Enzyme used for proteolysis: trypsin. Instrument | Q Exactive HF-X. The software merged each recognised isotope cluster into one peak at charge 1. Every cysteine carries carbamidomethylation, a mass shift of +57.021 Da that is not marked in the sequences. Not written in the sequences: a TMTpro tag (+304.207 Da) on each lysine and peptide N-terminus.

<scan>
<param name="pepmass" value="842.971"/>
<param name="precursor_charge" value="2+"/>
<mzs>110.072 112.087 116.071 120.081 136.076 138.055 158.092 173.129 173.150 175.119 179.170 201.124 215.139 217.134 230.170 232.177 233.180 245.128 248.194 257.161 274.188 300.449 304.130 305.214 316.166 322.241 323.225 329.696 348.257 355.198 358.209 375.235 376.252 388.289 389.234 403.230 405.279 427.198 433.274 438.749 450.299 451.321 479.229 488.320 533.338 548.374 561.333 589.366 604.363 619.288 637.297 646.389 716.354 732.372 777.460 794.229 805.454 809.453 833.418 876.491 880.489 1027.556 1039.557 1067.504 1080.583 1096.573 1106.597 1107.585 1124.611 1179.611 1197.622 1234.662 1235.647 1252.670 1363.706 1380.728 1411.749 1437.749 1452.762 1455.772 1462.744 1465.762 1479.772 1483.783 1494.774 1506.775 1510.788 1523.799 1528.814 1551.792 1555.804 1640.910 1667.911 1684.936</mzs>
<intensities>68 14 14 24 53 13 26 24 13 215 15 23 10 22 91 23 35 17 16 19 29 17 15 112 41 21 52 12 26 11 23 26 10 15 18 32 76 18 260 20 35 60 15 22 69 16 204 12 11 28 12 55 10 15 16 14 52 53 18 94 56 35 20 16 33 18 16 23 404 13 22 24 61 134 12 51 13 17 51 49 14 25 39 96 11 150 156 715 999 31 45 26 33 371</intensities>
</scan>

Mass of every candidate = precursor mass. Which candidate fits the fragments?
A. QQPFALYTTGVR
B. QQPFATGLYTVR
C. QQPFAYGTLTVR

QQPFAYGTLTVR, choice C. The b and y ions that match come to 12 for A, 13 for B and 19 for C.

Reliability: firm
Peak labels: 112.087 [immonium R-NH3], 120.081 [immonium F], 136.076 [immonium Y], 158.092 [y(1)-NH3], 175.119 [y(1)], 257.161 [y(2)-NH3], 274.188 [y(2)], 305.214 [intact tag], 316.166 [int PFA], 358.209 [y(3)-NH3], 375.235 [y(3)], 405.279 [a(1)], 433.274 [b(1)], 479.229 [int PFAY], 488.320 [y(4)], 533.338 [a(2)], 561.333 [b(2)], 589.366 [y(5)], 637.297 [int PFAYGT], 646.389 [y(6)], 777.460 [a(4)], 805.454 [b(4)], 809.453 [y(7)], 876.491 [b(5)], 880.489 [y(8)], 1027.556 [y(9)], 1039.557 [b(6)], 1096.573 [b(7)], 1106.597 [y(10)-H2O], 1107.585 [y(10)-NH3], 1124.611 [y(10)], 1179.611 [b(8)-H2O], 1197.622 [b(8)], 1234.662 [y(11)-H2O], 1235.647 [y(11)-NH3], 1252.670 [y(11)], 1411.749 [b(10)], 1684.936 [prec]